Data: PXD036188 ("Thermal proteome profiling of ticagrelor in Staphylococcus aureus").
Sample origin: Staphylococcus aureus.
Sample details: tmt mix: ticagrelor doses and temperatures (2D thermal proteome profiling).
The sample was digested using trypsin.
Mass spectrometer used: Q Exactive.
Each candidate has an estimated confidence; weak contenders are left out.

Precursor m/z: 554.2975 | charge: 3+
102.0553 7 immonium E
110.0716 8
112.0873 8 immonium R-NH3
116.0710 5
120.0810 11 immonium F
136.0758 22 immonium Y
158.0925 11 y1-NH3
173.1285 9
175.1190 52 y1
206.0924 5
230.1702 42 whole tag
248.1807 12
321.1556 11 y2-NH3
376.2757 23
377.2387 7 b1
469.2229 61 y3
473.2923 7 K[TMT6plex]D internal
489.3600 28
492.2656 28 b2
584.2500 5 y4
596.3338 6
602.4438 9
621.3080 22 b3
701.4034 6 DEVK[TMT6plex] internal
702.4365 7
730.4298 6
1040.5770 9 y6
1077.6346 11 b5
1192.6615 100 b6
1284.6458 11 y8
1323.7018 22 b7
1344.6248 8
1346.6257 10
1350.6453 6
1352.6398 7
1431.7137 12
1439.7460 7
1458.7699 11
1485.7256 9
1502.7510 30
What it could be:
1) [TMT6plex]-FDEVK[TMT6plex]DMYR	near certain, 99%
PTMs: a TMT 6/10/11-plex tag on the N-terminus and a TMT 6/10/11-plex tag on K5 | Molecular formula: C69[13C]8H119N15[15N]2O21S | Error: +0.6 ppm | Bond coverage: 7 of 8 | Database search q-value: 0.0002 | Species: Staphylococcus aureus | Precursor neutral mass: 1659.871 Da | Stretches of unproven order: V4-K5